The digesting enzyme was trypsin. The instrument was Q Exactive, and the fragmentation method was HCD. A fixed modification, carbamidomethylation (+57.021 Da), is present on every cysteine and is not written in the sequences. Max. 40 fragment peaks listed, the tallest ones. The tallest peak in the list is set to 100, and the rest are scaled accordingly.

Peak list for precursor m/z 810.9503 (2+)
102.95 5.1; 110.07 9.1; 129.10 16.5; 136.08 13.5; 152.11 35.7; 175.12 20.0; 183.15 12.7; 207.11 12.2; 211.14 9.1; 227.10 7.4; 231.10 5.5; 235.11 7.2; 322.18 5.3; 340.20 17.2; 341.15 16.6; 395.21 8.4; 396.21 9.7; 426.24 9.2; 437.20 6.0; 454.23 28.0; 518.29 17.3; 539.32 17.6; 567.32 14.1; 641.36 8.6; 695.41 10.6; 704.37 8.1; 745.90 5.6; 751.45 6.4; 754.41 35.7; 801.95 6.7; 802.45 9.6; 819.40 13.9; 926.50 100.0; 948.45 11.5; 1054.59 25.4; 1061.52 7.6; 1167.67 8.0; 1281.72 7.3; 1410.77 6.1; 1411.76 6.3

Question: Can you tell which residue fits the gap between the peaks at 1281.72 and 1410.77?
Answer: With a residue mass of 129.04, glutamate (E) matches the gap of 129.05.

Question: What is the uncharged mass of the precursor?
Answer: Mass (neutral) 1619.886 Da, computed as (m/z − 1.00728) × 2.

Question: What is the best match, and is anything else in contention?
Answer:
1) LPENLKPK(cr)DITER: firm, 99%

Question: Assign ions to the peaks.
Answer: 175.12 (y1) | 183.15 (a2) | 211.14 (b2) | 227.10 (PE internal) | 231.10 (TE internal) | 322.18 (b3-18) | 341.15 (PEN internal) | 426.24 (a4) | 437.20 (b4-17) | 454.23 (b4) | 518.29 (y4) | 539.32 (a5) | 567.32 (b5) | 641.36 (y10(2+)) | 695.41 (b6) | 745.90 (y12-17(2+)) | 754.41 (y12(2+)) | 801.95 (p-18(2+)) | 802.45 (p-18(2+) 13C) | 926.50 (y7) | 1054.59 (y8) | 1167.67 (y9) | 1281.72 (y10) | 1410.77 (y11) | 1411.76 (y11 13C)

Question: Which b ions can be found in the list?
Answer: b2, b4, b5 and b6.

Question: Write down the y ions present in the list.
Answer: y1, y4, y7, y8, y9, y10, y11 and y12.